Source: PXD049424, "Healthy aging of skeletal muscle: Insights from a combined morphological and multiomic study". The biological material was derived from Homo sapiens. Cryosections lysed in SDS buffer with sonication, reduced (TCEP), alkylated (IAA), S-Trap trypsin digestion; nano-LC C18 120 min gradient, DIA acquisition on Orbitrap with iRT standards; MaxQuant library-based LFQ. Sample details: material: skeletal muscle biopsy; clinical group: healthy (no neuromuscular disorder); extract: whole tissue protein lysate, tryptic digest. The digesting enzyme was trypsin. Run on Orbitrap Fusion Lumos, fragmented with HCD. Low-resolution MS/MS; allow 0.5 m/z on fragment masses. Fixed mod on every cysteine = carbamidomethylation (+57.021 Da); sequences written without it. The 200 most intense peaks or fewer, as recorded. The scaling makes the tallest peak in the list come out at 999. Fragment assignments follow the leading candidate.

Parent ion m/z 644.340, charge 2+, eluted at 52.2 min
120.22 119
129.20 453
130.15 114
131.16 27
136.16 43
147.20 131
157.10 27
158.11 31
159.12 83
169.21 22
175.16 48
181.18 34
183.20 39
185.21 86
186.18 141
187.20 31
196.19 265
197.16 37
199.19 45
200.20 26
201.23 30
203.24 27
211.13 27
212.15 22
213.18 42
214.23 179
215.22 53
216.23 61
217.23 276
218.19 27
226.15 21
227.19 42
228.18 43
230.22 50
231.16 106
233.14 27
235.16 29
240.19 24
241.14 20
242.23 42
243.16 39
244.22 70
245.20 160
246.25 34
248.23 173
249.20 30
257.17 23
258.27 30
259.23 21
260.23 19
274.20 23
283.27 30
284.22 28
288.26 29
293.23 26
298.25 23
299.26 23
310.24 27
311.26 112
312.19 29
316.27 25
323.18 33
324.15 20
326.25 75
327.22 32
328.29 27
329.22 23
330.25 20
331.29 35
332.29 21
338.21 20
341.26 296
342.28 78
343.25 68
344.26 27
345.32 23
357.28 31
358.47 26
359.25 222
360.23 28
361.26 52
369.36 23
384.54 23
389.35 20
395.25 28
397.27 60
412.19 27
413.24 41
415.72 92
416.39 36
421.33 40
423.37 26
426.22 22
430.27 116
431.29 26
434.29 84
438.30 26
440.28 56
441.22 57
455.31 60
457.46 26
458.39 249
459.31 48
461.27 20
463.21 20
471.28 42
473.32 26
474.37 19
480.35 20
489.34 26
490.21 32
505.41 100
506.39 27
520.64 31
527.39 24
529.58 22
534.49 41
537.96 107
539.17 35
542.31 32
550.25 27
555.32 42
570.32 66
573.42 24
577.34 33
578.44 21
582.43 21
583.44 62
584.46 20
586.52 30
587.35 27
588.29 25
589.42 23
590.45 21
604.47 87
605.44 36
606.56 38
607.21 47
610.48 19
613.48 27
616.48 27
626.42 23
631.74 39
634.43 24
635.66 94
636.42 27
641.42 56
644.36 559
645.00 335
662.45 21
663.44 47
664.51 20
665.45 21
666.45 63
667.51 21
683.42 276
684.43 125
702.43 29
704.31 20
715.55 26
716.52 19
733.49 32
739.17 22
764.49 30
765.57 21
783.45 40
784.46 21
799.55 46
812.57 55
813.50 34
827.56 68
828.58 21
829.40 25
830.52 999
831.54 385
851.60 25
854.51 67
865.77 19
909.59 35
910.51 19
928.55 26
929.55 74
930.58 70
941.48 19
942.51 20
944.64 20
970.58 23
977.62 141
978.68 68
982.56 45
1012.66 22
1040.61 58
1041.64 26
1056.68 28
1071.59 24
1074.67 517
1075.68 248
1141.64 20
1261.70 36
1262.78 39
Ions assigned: y1 +K = 147.20 | y2 +T = 248.23 | y3 +W = 434.29 | y4 +A = 505.41 | y5 +V = 604.47 | y6 +E = 733.49 | y7 +P = 830.52 | y7(2+) = 415.72 | y8 +F = 977.62 | y9 +P = 1074.67 | y9(2+) = 537.96 | b2 +(fo)-GK = 214.23 | b3 +P = 311.26 | b4 +F = 458.39 | b5 +P = 555.32 | b6 +E = 684.43 | b7 +V = 783.45 | b8 +A = 854.51 | b9 +W = 1040.61 | b10 +T = 1141.64 | y1-H2O = 129.20 | y2-NH3 = 231.16 | y7-H2O = 812.57 | y9-H2O = 1056.68 | b2-H2O = 196.19 | b3-H2O = 293.23 | b4-H2O = 440.28 | b6-H2O = 666.45 | a2 = 186.18 | a3 = 283.27 | a4 = 430.27 | parent-H2O(2+) = 635.66 | immonium F = 120.22 | immonium W = 159.12 | b4 13C = 459.31 | y4 13C = 506.39 | y5 13C = 605.44 | b6-H2O 13C = 667.51 | b7 13C = 784.46 | y7 13C = 831.54 | y8 13C = 978.68 | b9 13C = 1041.64 | y9 13C = 1075.68
Matches:
1. (fo)-GKPFPEVAWTK (0.90)
PTMs: formylation on the N-terminus
Theoretical neutral mass: 1286.6659 Da
Share of listed intensity explained: 45%
Bonds covered: 9 of 10
Order not shown by the fragments: G1-K2